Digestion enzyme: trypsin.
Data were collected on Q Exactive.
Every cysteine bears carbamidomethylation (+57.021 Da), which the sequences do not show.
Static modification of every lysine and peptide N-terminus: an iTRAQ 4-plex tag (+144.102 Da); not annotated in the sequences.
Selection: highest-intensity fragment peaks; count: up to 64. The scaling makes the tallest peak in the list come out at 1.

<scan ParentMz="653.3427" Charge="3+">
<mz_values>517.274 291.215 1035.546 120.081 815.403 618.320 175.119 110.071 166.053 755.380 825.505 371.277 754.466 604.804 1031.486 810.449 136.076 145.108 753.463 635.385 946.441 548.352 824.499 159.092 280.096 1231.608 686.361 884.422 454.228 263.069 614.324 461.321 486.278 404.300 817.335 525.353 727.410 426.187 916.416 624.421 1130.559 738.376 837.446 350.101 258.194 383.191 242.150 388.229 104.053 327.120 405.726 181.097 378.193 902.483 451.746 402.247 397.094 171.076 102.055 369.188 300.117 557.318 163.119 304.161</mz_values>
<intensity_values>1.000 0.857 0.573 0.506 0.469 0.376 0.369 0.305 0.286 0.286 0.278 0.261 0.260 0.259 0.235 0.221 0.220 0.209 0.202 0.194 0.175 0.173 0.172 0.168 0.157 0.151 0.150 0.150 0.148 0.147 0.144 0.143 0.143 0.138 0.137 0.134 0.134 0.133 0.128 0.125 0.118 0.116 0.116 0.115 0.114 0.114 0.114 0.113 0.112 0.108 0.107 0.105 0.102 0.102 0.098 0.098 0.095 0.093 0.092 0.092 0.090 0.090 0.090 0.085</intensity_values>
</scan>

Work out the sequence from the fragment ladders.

The 3+ precursor at m/z 653.3427 corresponds to a neutral mass of 1957.006 Da.

y ladder (C-terminus first), start = water + proton (19.018):
y1 175.119: +156.101 = R
y(n) 388.229: +213.110 = perhaps G + R, or N + V (order unknown)
y(n) 618.320: +230.091 = perhaps E + T, or M + V (order unknown)
y(n) 755.380: +137.060 = H
y(n) 884.422: +129.042 = E
y(n) 1031.486: +147.064 = F
y(n) 1130.559: +99.073 = V
y(n) 1231.608: +101.049 = T
Taking the last y ion from MH+ leaves 726.41 = residues left unassigned

From the N-terminus, the b series, with one proton (1.007) as its origin:
b(n) 402.247: +401.240 = perhaps R + T, after taking off the terminal +144.10 (order unknown)
b(n) 517.274: +115.027 = D
b(n) 614.324: +97.050 = P
b(n) 727.410: +113.086 = L/I

Together the steps give [gap 401.240]DPLTVFEH[gap 230.091][gap 213.110]R, with each open stretch written as its mass. I and L are not distinguished.

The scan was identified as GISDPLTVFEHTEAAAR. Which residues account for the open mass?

[iTRAQ4plex]-GIS weighs 401.240, for the gap of 401.240.
TE weighs 230.090, for the gap of 230.091.
AAA weighs 213.111, for the gap of 213.110.
The whole peptide comes to 1957.003 Da, against 1957.006 measured.

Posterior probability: 0.98
Marked peaks:
ion	m/z
y1	175.119
y4	388.229
y6	618.320
y7	755.380
y7 2+	378.193
y8	884.422
y9	1031.486
y10	1130.559
y11	1231.608
b3	402.247
b4	517.274
b5	614.324
b6	727.410
y7-H2O 2+	369.188
b7-H2O	810.449
internal-SDP	300.117
imm E	102.055
imm H	110.071
imm F	120.081
tag ion	145.108